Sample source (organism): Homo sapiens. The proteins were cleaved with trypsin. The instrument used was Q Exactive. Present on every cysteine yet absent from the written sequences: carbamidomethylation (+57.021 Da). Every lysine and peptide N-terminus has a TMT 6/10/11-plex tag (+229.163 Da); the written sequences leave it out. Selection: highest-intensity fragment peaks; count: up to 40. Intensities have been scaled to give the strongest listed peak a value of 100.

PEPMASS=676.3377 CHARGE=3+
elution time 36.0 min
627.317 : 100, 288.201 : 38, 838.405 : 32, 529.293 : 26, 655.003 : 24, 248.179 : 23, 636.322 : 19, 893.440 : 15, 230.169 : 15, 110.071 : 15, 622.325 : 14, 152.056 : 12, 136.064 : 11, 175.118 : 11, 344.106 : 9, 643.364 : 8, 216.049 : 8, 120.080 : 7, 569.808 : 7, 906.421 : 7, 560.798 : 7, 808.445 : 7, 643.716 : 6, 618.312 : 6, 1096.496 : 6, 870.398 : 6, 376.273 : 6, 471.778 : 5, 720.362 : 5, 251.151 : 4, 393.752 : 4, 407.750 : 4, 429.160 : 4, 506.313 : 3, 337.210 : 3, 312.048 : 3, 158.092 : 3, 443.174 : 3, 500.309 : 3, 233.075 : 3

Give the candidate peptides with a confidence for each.
RDSLLQDGEFSM(ox)DLR - 0.99

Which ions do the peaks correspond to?
120.080 = Imm-F, 158.092 = y(1)-NH3, 175.118 = y(1), 230.169 = intact tag, 251.151 = b(2) 2+, 288.201 = y(2), 407.750 = b(5) 2+, 471.778 = b(6) 2+, 529.293 = b(7) 2+, 622.325 = b(9) 2+, 655.003 = precursor-CH4SO 3+, 720.362 = y(6)-CH4SO, 870.398 = b(13) 2+, 906.421 = y(8)-CH4SO